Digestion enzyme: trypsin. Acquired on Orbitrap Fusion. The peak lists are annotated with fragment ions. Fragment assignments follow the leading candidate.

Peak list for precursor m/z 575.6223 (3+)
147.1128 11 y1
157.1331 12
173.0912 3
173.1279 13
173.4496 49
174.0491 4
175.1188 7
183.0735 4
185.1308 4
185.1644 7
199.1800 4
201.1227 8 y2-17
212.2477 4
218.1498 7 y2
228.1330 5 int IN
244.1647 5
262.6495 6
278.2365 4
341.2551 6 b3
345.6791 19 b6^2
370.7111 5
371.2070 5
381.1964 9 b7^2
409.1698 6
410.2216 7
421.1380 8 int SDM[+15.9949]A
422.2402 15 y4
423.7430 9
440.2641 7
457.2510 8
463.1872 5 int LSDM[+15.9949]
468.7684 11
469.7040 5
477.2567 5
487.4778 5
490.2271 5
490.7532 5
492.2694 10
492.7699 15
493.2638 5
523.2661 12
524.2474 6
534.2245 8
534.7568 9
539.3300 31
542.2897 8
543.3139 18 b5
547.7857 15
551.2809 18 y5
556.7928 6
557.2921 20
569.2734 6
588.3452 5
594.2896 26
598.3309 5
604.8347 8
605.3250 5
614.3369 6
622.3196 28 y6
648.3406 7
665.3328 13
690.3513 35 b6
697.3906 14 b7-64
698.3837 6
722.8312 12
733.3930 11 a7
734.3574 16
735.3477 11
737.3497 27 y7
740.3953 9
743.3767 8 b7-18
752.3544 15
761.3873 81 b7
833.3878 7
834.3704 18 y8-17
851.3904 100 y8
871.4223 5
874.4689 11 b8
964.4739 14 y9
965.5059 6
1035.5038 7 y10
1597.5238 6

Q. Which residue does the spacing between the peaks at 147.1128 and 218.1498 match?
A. Gap 71.0370: alanine (A), residue mass 71.0371.

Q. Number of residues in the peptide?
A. Residues: 16.

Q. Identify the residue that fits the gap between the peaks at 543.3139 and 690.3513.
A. The gap equals 147.0374 and corresponds to methionine (M) with oxidation, which has a residue mass of 147.0354.

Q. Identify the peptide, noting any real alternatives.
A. KVLSDM[+15.9949]AINDAEGFAK
Reliability: 99%

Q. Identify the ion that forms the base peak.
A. The peak at m/z 851.3904 is the ion y8, which here means the last 8 residues (NDAEGFAK), charge 1+.